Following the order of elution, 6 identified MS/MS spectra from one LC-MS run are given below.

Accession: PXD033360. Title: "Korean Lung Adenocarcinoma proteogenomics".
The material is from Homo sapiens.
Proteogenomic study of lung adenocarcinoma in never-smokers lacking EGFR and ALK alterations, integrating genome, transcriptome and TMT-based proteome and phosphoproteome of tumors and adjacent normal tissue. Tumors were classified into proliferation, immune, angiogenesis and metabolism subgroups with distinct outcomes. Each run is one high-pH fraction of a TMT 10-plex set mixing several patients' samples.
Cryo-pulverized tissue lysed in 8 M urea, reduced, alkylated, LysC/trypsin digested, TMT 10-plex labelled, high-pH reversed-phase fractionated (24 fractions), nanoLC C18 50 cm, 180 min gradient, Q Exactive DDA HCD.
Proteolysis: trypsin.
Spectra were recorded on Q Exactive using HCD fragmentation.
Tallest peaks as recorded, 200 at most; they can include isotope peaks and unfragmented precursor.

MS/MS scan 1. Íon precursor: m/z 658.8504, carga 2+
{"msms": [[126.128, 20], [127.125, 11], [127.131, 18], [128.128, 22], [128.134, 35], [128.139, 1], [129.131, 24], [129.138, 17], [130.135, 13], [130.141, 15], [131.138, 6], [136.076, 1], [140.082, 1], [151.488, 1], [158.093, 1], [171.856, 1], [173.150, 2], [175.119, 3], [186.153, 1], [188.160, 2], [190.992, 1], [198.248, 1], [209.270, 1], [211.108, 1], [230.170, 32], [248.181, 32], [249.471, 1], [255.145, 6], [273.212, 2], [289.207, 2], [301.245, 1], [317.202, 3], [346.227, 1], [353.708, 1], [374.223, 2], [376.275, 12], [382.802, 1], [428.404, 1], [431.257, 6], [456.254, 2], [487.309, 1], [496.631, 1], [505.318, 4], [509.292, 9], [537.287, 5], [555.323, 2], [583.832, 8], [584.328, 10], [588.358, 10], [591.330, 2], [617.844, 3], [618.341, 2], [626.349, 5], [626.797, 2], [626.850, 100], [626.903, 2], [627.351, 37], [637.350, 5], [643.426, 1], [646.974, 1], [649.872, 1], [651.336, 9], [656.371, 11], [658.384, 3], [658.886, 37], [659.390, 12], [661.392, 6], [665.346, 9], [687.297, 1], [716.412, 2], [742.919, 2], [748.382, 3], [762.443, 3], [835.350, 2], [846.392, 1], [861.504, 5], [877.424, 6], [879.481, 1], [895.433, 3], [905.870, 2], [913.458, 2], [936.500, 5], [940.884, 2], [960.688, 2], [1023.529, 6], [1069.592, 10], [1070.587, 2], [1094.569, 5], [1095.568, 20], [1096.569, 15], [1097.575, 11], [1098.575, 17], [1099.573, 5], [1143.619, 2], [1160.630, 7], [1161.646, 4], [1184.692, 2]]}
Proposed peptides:
1. (tmt)-SGYQM(ox)EK(tmt) (prob. 0.90)
Error: +1.1 ppm; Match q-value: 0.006; Residues the ladder does not order: none
Assignments: reporter (126.128), reporter (127.125), reporter (127.131), reporter (128.128), reporter (128.134), reporter (128.139), reporter (129.131), reporter (129.138), reporter (130.135), reporter (130.141), reporter (131.138), Imm-Y (136.076), tag ion (230.170), a1 (289.207), b1 (317.202), a2 (346.227), b2 (374.223), y1 (376.275), y2-H2O (487.309), y2 (505.318), a3 (509.292), b3 (537.287), y3-CH4SO (588.358), p-CH4SO^2 (626.850), p-CH4SO^2 isotope (627.351), a4 (637.350), b4 (665.346), y4-CH4SO (716.412), b5-CH4SO (748.382), b6-CH4SO (877.424), y5-CH4SO (879.481), y6-CH4SO (936.500)

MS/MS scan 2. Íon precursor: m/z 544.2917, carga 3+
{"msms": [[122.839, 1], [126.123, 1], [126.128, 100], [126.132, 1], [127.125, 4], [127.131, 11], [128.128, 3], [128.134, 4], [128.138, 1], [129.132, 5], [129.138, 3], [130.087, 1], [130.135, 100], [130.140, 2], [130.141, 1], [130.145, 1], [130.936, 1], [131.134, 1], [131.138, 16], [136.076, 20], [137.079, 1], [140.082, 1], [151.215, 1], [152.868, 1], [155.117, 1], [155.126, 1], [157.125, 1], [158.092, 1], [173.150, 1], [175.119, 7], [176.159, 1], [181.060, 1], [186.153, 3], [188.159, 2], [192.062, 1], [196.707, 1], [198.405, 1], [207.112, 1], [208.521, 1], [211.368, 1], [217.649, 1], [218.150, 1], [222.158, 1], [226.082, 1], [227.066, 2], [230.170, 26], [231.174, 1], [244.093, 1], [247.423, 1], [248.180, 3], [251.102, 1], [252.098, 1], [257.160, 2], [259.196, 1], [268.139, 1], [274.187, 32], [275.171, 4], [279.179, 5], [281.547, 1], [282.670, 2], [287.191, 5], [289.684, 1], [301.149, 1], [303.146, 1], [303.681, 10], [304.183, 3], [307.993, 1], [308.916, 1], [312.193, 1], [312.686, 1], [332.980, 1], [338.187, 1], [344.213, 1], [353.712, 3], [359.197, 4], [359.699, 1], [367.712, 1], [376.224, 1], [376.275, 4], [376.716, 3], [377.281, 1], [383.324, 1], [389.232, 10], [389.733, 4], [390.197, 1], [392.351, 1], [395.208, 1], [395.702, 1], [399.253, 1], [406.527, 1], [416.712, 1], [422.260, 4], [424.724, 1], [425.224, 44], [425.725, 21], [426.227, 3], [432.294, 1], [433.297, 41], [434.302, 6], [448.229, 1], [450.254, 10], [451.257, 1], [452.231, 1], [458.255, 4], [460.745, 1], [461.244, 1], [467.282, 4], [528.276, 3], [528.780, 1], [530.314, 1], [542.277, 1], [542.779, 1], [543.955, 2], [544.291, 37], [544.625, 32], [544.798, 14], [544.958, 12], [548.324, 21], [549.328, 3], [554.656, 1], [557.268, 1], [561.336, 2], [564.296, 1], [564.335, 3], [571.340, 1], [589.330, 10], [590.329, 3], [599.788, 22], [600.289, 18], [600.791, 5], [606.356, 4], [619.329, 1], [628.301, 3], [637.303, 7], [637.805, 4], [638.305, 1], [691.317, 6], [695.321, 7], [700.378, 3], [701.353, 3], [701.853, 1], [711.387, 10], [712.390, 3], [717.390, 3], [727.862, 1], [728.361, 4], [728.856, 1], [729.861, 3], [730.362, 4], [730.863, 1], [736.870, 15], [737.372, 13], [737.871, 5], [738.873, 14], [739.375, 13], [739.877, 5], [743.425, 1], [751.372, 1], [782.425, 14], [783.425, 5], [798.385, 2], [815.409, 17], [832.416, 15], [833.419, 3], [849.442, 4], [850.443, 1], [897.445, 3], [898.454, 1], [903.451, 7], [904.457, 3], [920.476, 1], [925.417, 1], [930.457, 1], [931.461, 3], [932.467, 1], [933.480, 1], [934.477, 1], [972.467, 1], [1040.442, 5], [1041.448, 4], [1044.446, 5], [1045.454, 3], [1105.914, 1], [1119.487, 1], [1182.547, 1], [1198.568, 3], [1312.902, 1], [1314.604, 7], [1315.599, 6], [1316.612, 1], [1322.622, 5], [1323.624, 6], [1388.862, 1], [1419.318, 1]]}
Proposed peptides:
1. (tmt)-GYRQDAYDGK(tmt) (prob. 0.99)
Error: +1.0 ppm; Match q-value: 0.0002; Residues the ladder does not order: none
Assignments: reporter (126.123), reporter (126.128), reporter (126.132), reporter (127.125), reporter (127.131), reporter (128.128), reporter (128.134), reporter (128.138), reporter (129.132), reporter (129.138), reporter (130.135), reporter (130.140), reporter (130.141), reporter (130.145), reporter (131.134), reporter (131.138), Imm-Y (136.076), Imm-Y isotope (137.079), tag ion (230.170), tag ion isotope (231.174), QD internal (244.093), a1 (259.196), b1 (287.191), b3^2 (303.681), b3^2 isotope (304.183), b4-NH3^2 (359.197), b4-NH3^2 isotope (359.699), b4^2 (367.712), y1 (376.275), y1 isotope (377.281), b5-NH3^2 (416.712), a2 (422.260), b5^2 (425.224), b5^2 isotope (425.725), b5^2 2nd isotope (426.227), y2 (433.297), y2 isotope (434.302), YRQ internal (448.229), b2 (450.254), b2 isotope (451.257), b6-NH3^2 (452.231), b6^2 (460.745), b6^2 isotope (461.244), y3-H2O (530.314), b7^2 (542.277), b7^2 isotope (542.779), p^3 (544.291), p^3 isotope (544.625), p^3 2nd isotope (544.958), y3 (548.324), y3 isotope (549.328), b3-NH3 (589.330), b3-NH3 isotope (590.329), b8^2 (599.788), b8^2 isotope (600.289), b8^2 2nd isotope (600.791), b3 (606.356), b9^2 (628.301), y4 (711.387), y4 isotope (712.390), b4-NH3 (717.390), y5 (782.425), y5 isotope (783.425), b5-NH3 (832.416), b5-NH3 isotope (833.419), b5 (849.442), b5 isotope (850.443), y6 (897.445), y6 isotope (898.454), b6-NH3 (903.451), b6-NH3 isotope (904.457), b6 (920.476), b8 (1198.568)

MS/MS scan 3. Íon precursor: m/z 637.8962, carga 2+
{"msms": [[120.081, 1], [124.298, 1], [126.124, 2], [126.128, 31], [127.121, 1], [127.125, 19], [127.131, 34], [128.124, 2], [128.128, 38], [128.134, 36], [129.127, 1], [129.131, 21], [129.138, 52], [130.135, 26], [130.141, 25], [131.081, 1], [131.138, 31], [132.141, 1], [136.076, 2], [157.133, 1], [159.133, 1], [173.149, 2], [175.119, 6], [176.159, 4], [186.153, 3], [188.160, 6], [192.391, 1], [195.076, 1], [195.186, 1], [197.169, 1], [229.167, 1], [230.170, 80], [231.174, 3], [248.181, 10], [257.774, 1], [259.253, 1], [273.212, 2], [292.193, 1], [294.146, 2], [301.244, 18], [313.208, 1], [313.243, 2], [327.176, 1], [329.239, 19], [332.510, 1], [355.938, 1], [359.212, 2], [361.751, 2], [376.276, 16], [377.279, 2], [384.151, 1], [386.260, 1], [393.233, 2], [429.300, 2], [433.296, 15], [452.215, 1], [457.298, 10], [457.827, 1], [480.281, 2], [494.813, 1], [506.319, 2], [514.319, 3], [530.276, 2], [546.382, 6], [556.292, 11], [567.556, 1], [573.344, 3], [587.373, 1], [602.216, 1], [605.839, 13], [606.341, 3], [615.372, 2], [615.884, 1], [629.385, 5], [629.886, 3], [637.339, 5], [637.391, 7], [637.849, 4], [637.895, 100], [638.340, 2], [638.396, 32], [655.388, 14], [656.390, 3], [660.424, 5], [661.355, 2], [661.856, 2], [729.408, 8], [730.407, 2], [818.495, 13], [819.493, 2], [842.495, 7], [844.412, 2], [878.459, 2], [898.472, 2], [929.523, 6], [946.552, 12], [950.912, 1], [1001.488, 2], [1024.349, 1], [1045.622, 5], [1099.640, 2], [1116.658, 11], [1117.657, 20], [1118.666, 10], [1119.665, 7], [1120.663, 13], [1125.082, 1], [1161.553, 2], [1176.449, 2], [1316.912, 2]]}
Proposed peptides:
1. (tmt)-VQGTNLGK(tmt) (prob. 0.99)
Error: +1.5 ppm; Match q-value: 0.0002; Residues the ladder does not order: none
Assignments: reporter (126.124), reporter (126.128), reporter (127.121), reporter (127.125), reporter (127.131), reporter (128.124), reporter (128.128), reporter (128.134), reporter (129.127), reporter (129.131), reporter (129.138), reporter (130.135), reporter (130.141), reporter (131.138), reporter isotope (132.141), tag ion (230.170), tag ion isotope (231.174), a1 (301.244), b1 (329.239), y1 (376.276), y1 isotope (377.279), a2 (429.300), y2 (433.296), b2 (457.298), b3 (514.319), y3 (546.382), a4 (587.373), b4 (615.372), p-NH3^2 (629.385), p-NH3^2 isotope (629.886), p^2 (637.895), p^2 isotope (638.396), y4 (660.424), b5 (729.408), b5 isotope (730.407), y6 (818.495), y6 isotope (819.493), b6 (842.495), y7-NH3 (929.523), y7 (946.552)

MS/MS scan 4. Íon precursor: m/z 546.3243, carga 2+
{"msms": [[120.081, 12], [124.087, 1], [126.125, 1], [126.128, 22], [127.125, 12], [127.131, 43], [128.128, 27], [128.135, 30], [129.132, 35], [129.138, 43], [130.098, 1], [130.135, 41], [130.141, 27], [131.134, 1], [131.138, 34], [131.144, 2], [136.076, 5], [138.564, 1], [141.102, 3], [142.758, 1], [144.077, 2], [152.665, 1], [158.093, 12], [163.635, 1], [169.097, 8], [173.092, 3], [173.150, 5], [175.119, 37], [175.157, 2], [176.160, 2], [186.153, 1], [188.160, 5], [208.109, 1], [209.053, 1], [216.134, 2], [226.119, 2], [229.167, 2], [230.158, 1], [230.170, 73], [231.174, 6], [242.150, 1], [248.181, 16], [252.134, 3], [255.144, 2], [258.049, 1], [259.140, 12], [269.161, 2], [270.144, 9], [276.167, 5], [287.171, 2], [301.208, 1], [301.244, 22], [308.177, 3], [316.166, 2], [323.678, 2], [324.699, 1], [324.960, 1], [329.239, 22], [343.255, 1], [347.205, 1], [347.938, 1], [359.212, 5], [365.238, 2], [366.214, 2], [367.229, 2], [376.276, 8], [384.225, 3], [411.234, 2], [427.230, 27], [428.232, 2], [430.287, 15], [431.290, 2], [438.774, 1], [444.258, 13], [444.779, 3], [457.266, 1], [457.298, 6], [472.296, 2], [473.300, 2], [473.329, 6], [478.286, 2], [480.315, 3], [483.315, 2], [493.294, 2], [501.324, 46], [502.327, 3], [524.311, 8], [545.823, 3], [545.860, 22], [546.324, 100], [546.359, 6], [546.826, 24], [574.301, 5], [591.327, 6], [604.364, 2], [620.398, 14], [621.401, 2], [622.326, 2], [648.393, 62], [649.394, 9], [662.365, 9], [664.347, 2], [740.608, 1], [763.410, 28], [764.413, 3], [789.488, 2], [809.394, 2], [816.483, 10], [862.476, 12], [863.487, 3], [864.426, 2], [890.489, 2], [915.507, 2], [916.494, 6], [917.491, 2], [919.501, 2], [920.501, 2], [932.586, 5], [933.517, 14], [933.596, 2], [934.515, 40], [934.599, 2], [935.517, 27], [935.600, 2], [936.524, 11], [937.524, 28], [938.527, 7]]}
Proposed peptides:
1. (tmt)-VTAFPATR (prob. 0.99)
Error: +0.2 ppm; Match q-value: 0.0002; Residues the ladder does not order: none
Assignments: Imm-F (120.081), reporter (126.125), reporter (126.128), reporter (127.125), reporter (127.131), reporter (128.128), reporter (128.135), reporter (129.132), reporter (129.138), reporter (130.135), reporter (130.141), reporter (131.134), reporter (131.138), reporter (131.144), PA-CO internal (141.102), y1-NH3 (158.093), PA internal (169.097), TA internal (173.092), y1 (175.119), tag ion (230.170), tag ion isotope (231.174), PAT-H2O internal (252.134), y2-NH3 (259.140), PAT internal (270.144), y2 (276.167), a1 (301.244), AFP internal (316.166), b1 (329.239), y3 (347.205), y4-NH3 (427.230), y4-NH3 isotope (428.232), b2 (430.287), b2 isotope (431.290), y4 (444.258), a3 (473.329), b3-H2O (483.315), b3 (501.324), b3 isotope (502.327), p^2 (546.324), p^2 isotope (546.826), y5-NH3 (574.301), y5 (591.327), a4 (620.398), a4 isotope (621.401), b4 (648.393), b4 isotope (649.394), y6 (662.365), y7 (763.410), y7 isotope (764.413), b6 (816.483)

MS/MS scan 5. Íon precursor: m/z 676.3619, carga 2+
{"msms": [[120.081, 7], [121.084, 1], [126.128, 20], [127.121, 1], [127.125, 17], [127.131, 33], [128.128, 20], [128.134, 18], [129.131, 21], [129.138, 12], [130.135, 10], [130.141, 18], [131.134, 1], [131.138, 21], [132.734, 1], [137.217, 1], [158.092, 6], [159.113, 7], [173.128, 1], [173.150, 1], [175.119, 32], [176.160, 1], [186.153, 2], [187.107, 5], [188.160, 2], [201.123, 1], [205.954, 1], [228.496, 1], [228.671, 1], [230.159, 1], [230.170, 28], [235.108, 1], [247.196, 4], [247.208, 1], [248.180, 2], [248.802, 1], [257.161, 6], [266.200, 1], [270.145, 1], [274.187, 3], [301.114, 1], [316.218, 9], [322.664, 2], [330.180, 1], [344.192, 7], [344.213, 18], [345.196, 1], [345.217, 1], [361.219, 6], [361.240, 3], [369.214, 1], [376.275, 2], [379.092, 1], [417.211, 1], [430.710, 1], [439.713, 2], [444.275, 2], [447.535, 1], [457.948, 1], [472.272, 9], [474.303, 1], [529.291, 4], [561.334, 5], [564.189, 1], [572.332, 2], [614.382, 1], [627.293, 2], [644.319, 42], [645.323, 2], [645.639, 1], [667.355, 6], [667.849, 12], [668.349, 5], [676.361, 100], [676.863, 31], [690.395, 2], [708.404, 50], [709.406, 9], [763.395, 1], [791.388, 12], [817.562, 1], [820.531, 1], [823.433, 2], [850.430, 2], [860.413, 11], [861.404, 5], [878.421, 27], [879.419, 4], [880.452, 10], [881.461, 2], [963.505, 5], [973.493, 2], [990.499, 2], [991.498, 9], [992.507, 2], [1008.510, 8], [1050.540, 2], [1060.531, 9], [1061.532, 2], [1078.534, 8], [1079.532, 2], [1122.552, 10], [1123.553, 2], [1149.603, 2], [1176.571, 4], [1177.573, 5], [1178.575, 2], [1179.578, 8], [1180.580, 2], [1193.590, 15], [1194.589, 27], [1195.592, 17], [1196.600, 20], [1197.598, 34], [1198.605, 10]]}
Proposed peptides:
1. (tmt)-NQGDFSLSVR (prob. 0.99)
Error: -0.2 ppm; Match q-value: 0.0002; Residues the ladder does not order: none
Assignments: Imm-F (120.081), Imm-F isotope (121.084), reporter (126.128), reporter (127.121), reporter (127.125), reporter (127.131), reporter (128.128), reporter (128.134), reporter (129.131), reporter (129.138), reporter (130.135), reporter (130.141), reporter (131.134), reporter (131.138), y1-NH3 (158.092), SV-CO internal (159.113), SL-CO internal (173.128), y1 (175.119), SV internal (187.107), SL internal (201.123), tag ion (230.170), FS internal (235.108), y2-NH3 (257.161), y2 (274.187), QGD internal (301.114), a1 (316.218), y3-NH3 (344.192), b1 (344.213), y3-NH3 isotope (345.196), b1 isotope (345.217), y3 (361.219), a2 (444.275), b2 (472.272), y4 (474.303), b3 (529.291), y5 (561.334), b4-NH3 (627.293), b4 (644.319), b4 isotope (645.323), p-H2O^2 (667.355), p-NH3^2 (667.849), p-NH3^2 isotope (668.349), p^2 (676.361), p^2 isotope (676.863), y6-H2O (690.395), y6 (708.404), y6 isotope (709.406), a5 (763.395), b5 (791.388), y7 (823.433), a6 (850.430), b6-H2O (860.413), b6 (878.421), b6 isotope (879.419), y8 (880.452), y8 isotope (881.461), a7 (963.505), b7-H2O (973.493), y9-H2O (990.499), b7 (991.498), b7 isotope (992.507), y9 (1008.510), a8 (1050.540), b8-H2O (1060.531), b8-H2O isotope (1061.532), b8 (1078.534), b8 isotope (1079.532)

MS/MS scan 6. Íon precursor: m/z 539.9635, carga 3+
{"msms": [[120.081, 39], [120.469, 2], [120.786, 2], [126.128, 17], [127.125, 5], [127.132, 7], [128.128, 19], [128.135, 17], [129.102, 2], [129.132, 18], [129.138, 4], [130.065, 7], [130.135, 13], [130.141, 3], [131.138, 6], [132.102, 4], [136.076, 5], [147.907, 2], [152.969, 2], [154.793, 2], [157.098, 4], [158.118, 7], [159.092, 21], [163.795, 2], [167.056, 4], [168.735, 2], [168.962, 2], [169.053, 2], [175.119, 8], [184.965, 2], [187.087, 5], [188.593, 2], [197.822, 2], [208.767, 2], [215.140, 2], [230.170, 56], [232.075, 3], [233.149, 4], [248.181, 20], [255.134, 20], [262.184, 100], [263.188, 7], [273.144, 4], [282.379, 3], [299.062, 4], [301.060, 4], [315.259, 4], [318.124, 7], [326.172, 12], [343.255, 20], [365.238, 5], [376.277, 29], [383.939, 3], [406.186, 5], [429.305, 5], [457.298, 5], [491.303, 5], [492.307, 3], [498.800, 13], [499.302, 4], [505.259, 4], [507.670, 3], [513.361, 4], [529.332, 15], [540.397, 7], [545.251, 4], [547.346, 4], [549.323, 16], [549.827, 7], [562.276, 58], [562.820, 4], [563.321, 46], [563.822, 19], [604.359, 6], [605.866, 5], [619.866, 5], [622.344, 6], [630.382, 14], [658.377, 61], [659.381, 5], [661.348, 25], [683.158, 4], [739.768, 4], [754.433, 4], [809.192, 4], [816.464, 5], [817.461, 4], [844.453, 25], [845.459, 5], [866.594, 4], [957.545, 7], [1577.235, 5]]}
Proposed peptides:
1. (tmt)-IWEWLVGVAC(cam)R (prob. 0.99)
Error: -0.8 ppm; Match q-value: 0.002; Residues the ladder does not order: A9-C10
Assignments: reporter (126.128), reporter (127.125), reporter (127.132), reporter (128.128), reporter (128.135), reporter (129.132), reporter (129.138), reporter (130.135), reporter (130.141), reporter (131.138), Imm-W (159.092), y1 (175.119), tag ion (230.170), a1 (315.259), y2-NH3 (318.124), b1 (343.255), y3 (406.186), y4 (505.259), b2 (529.332), y5-NH3 (545.251), y5 (562.276), a3 (630.382), b3 (658.377), b3 isotope (659.381), y6 (661.348), a4 (816.464), a4 isotope (817.461), b4 (844.453), b4 isotope (845.459), b5 (957.545)